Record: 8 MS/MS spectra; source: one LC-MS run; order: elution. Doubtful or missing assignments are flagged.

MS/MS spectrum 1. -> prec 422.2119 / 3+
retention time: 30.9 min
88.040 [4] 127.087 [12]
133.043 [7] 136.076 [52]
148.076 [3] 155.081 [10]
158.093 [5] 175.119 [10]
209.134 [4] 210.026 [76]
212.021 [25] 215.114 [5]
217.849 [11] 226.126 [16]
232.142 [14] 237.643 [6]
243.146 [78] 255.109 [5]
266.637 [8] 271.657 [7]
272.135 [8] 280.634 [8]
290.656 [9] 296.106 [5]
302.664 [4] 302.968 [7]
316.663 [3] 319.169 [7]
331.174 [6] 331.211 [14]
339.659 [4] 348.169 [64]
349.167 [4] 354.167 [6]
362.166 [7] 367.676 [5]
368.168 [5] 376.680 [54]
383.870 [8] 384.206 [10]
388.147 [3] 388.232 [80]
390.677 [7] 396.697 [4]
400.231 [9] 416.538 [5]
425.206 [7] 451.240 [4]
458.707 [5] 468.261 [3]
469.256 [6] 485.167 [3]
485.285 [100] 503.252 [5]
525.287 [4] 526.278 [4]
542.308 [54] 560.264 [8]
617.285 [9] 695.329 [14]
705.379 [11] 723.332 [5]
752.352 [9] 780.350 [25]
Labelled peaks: 88.040 a1 | 127.087 int. GP-28 | 133.043 C(cam) immonium | 136.076 Y immonium | 155.081 int. GP | 158.093 y1-17 | 175.119 y1 | 215.114 y2-17 | 232.142 y2 | 243.146 y5^2 | 255.109 b2-17 | 271.657 y6^2 | 272.135 b2 | 280.634 b4^2 | 331.211 y3 | 362.166 b5^2 | 383.870 y10^3 | 384.206 y10^3 isotope | 388.232 y4 | 390.677 b6^2 | 400.231 b3 | 416.538 precursor-17^3 | 458.707 b8-18^2 | 468.261 y5-17 | 485.285 y5 | 525.287 y6-17 | 542.308 y6 | 560.264 b4 | 695.329 a5 | 705.379 y7 | 723.332 b5 | 752.352 a6 | 780.350 b6
Rank 1: DRKC(+57.02)YGPGVGR
Probability correct: 99%
Precursor error: -0.3 ppm | Matched intensity: 61% | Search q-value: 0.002 | Taxon: Homo sapiens | Order taken from the database: none

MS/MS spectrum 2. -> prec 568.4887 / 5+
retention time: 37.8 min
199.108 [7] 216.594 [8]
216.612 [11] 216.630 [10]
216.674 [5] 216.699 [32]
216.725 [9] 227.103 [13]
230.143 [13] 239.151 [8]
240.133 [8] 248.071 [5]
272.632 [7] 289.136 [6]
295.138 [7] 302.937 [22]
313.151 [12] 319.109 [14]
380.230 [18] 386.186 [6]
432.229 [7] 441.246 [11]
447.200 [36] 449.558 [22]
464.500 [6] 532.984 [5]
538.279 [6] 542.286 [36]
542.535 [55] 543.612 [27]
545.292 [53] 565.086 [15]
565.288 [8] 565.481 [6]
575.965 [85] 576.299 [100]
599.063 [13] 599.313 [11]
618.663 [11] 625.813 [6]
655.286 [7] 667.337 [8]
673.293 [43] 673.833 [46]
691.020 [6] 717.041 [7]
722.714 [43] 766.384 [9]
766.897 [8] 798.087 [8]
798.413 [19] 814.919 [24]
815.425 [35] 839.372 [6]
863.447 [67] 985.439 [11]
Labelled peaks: 199.108 int. PE-28 | 227.103 int. PE | 230.143 y3^2 | 248.071 int. C(+57.02)S | 272.632 b5^2 | 289.136 b2 | 295.138 int. PSQ-18 | 313.151 int. PSQ | 319.109 int. C(+57.02)SA | 380.230 int. KPPG | 386.186 int. KPC(+57.02) | 441.246 int. PSQK | 447.200 b4 | 449.558 y11^3 | 543.612 y14^3 | 545.292 y9^2 | 565.086 precursor-17^5 | 565.288 precursor-17^5 isotope | 575.965 y15^3 | 576.299 y15^3 isotope | 618.663 y16^3 | 655.286 b6-18 | 667.337 int. PEPSQK | 673.293 b6 | 673.833 y11^2 | 722.714 y19^3 | 766.384 y13^2 | 798.087 y21^3 | 814.919 y14^2 | 815.425 y14^2 isotope | 839.372 b8-18 | 863.447 y15^2 | 985.439 b9
Rank 1: KC(+57.02)SAPEPSQKPPGKPC(+57.02)PGLAYEQRR
Probability correct: 90%
Precursor error: +0.2 ppm | Matched intensity: 72% | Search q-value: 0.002 | Taxon: Homo sapiens | Order taken from the database: K1-C2, S3-A4, P7-Q9, G13-K14, P15-C16, P17-E22, Q23-R25

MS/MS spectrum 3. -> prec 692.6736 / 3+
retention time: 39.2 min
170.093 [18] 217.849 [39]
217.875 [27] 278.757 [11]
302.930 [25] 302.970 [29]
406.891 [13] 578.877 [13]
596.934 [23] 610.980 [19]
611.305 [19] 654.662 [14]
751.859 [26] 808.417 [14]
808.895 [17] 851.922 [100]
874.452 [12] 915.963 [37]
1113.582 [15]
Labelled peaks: 610.980 y16^3 | 654.662 y17^3 | 751.859 y13^2 | 808.417 y14^2 | 851.922 y15^2 | 915.963 y16^2
Rank 1: NMKSISC(+57.02)QEIPGQQSRGR
Probability correct: 60%

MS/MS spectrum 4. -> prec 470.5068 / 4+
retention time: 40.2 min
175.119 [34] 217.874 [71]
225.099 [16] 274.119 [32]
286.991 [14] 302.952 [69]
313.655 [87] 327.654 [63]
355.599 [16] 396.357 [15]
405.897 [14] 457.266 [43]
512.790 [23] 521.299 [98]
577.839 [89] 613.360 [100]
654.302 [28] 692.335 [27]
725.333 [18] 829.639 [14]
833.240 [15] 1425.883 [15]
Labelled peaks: 175.119 y1 | 327.654 b6^2 | 512.790 y9-17^2 | 521.299 y9^2 | 577.839 y10^2 | 613.360 y11^2 | 654.302 b6 | 725.333 b7
Rank 1: (-17.03)-QDKDAIAILDGIPSRQR
Probability correct: 65%

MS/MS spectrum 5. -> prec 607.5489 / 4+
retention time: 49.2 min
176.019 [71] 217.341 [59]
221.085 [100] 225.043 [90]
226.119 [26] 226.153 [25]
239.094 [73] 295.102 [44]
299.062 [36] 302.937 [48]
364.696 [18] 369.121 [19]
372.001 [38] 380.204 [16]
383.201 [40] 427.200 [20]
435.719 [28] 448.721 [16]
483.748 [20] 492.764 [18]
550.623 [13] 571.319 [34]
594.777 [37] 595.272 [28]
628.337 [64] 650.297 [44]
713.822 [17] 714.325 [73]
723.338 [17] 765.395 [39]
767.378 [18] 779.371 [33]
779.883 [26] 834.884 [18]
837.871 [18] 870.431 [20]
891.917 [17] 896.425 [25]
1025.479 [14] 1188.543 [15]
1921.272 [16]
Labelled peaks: 226.119 int. PQ | 226.153 b2 | 383.201 y7^2 | 427.200 b7-17^2 | 435.719 b7^2 | 448.721 y8^2 | 483.748 b8-17^2 | 571.319 y5 | 594.777 y10^2 | 628.337 y6 | 650.297 y11-17^2 | 713.822 y12-18^2 | 714.325 y12-17^2 | 765.395 y7 | 779.371 y13^2 | 834.884 y14-17^2 | 870.431 b7 | 891.917 y15^2 | 896.425 y8 | 1025.479 y9 | 1188.543 y10
Rank 1: KPKMC(+57.02)PQLQQYEMHGPEGLR
Probability correct: 90%
Precursor error: +0.3 ppm | Matched intensity: 45% | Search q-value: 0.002 | Taxon: Homo sapiens | Order taken from the database: K1-P2, K3-C5, P6-Q7, L8-Q10, P16-R20

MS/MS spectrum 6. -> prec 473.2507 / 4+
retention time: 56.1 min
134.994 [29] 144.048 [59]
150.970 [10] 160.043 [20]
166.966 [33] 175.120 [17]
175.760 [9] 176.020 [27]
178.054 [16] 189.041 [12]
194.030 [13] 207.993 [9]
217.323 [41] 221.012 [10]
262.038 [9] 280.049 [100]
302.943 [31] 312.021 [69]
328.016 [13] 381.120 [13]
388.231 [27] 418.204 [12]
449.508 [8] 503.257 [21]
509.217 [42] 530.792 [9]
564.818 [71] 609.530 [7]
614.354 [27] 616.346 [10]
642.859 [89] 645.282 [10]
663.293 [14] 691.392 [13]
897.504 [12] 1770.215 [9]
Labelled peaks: 175.120 y1 | 381.120 int. C(+57.02)YG | 388.231 y3 | 503.257 y4 | 509.217 b4 | 564.818 y9^2 | 614.354 y10^2 | 616.346 y5 | 642.859 y11^2 | 645.282 b6-18 | 663.293 b6 | 691.392 y12^2 | 897.504 y7-18
Rank 1: KC(+57.02)YGPGVGRIWLDNVR
Probability correct: 99%
Precursor error: +0.4 ppm | Matched intensity: 40% | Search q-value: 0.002 | Taxon: Homo sapiens | Order taken from the database: K1-G4, G8-W11, N14-V15

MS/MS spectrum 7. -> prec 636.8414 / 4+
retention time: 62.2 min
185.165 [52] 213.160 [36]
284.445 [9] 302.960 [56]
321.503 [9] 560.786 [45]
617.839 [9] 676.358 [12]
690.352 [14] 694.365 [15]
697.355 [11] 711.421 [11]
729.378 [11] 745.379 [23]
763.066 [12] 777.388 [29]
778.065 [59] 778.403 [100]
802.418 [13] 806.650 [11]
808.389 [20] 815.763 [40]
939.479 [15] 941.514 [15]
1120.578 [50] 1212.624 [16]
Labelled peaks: 185.165 a2 | 213.160 b2 | 560.786 y10^2 | 694.365 y6 | 697.355 y12^2 | 711.421 b6 | 745.379 y13-17^2 | 778.065 y20^3 | 778.403 y20^3 isotope | 802.418 y14^2 | 808.389 y7 | 815.763 y21^3 | 941.514 b8 | 1120.578 y10
Rank 1: VLVNERVMPIC(+57.02)LPSKNYAEVGR
Probability correct: 90%
Precursor error: +0.5 ppm | Matched intensity: 71% | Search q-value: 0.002 | Taxon: Homo sapiens | Order taken from the database: V3-R6, V7-M8, P9-I10, C11-L12, P13-K15, Y17-R22

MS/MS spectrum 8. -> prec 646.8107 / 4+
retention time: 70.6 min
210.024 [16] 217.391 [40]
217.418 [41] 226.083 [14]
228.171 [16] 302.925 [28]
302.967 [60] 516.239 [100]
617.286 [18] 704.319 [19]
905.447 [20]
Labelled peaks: 228.171 b2 | 516.239 y4 | 617.286 y5 | 704.319 y6 | 905.447 b7
Rank 1: VKNYVDWIMKTMQENSTPRED
Probability correct: 90%
Precursor error: +1.5 ppm | Matched intensity: 46% | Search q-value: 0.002 | Taxon: Homo sapiens | Order taken from the database: V1-K2, N3-W7, I8-N15, P18-D21

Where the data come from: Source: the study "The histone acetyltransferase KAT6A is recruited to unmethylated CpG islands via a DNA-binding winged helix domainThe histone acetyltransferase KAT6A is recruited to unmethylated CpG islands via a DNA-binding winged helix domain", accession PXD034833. Taxon: Homo sapiens. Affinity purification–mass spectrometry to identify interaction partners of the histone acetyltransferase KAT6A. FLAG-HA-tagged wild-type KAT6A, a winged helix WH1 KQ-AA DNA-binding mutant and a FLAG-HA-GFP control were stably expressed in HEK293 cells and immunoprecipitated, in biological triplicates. Recorded for this sample: strain: HEK293; material: cells; extract: FLAG immunoprecipitation. The peptides come from proteins digested with trypsin. The spectra come from Q Exactive HF, and fragmentation was by HCD.